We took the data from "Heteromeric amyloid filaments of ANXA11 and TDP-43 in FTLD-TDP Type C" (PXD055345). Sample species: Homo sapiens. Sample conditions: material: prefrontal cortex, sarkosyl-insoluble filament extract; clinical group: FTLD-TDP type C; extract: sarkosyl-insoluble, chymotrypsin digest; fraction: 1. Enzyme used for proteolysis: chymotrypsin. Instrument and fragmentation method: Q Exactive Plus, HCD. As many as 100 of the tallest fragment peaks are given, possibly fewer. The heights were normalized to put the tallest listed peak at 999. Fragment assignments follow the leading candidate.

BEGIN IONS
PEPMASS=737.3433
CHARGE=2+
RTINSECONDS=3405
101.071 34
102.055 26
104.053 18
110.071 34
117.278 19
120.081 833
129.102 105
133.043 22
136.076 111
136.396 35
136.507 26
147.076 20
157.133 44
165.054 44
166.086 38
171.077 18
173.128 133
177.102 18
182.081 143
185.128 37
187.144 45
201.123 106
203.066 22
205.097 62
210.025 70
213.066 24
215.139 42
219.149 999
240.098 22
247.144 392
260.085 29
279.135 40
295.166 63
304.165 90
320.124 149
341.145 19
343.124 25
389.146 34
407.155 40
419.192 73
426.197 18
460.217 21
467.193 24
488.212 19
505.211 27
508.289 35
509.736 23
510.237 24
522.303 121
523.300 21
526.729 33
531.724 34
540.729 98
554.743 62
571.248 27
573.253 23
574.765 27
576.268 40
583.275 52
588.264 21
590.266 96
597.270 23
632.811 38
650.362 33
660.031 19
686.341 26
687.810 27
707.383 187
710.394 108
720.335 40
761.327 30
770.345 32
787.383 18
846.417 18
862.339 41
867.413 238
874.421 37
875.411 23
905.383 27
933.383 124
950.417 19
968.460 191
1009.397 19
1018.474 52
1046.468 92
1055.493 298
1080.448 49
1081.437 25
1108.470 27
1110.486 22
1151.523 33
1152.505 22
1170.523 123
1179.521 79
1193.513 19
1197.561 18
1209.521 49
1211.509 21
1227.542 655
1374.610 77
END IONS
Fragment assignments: 182.081 (y1 +Y) | 295.166 (y2 +I) | 522.303 (y4 +RA) | 650.362 (y5 +Q) | 707.383 (y6 +G) | 867.413 (y7 +C(+57.02)) | 968.460 (y8 +T) | 1055.493 (y9 +S) | 1170.523 (y10 +D) | 1227.542 (y11 +G) | 1374.610 (y12 +F) | 687.810 (y12^2) | 247.144 (b2 +VF) | 304.165 (b3 +G) | 419.192 (b4 +D) | 554.743 (b10^2) | 1179.521 (b11 +A) | 590.266 (b11^2) | 1152.505 (y10-18) | 1209.521 (y11-18) | 488.212 (b5-18) | 219.149 (a2) | 1151.523 (a11) | 157.133 (int AI-28) | 177.102 (int FG-28) | 185.128 (int AI) | 203.066 (int DS) | 205.097 (int FG) | 260.085 (int GDS) | 320.124 (int FGD) | 407.155 (int FGDS) | 101.071 (imm. Q) | 120.081 (imm. F) | 133.043 (imm. C(cam)) | 136.076 (imm. Y)
Top candidate: VFGDSTC(+57.02)GQRAIY
Confidence: 0.99
Modifications: carbamidomethylation on C7
Elemental formula: C63H96N18O21S
Monoisotopic mass: 1472.6718 Da
Precursor mass error: +0.2 ppm
Matched intensity: 69%
Backbone bonds with an ion: 12 of 12
Source protein: Sterol carrier protein 2 (SCP2, P22307)
Protein positions: 65-77
Measured neutral mass: 1472.672 Da